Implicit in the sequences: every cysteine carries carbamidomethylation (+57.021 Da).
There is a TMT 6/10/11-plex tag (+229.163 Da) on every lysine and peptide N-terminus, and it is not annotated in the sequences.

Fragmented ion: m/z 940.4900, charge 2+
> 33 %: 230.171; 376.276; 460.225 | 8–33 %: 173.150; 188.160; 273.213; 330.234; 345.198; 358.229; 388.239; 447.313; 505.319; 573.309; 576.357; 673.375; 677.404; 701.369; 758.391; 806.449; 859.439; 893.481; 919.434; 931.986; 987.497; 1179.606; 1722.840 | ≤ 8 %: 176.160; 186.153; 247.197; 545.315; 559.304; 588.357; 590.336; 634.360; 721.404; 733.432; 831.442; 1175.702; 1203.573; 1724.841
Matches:
1) DDLQGTQSETEAK - 99%
Chemical formula: C72[13C]8H132N18[15N]2O31; Calculated monoisotopic mass: 1878.9576 Da; Mass error: +4.1 ppm; Intensity explained: 73%; Backbone bonds with an ion: 12 of 12; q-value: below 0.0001; Protein match: Sarcolemmal membrane-associated protein (Slmap, Q3URD3); Protein positions: 501-513
What each peak is: cleaved tag 230.171; b1 345.198; y1 376.276; y2 447.313; b2 460.225; a3 545.315; b3 573.309; y3 576.357; a4 673.375; y4 677.404; b4 701.369; b5 758.391; y5 806.449; a6 831.442; b6 859.439; y6 893.481; b7 987.497; y9 1179.606; b9 1203.573

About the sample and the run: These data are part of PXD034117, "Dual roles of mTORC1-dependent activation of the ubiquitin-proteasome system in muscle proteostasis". Species of origin: Mus musculus. Experimental condition: material: skeletal muscle. Digestion enzyme: trypsin. Tandem mass spectra were obtained on Q Exactive HF.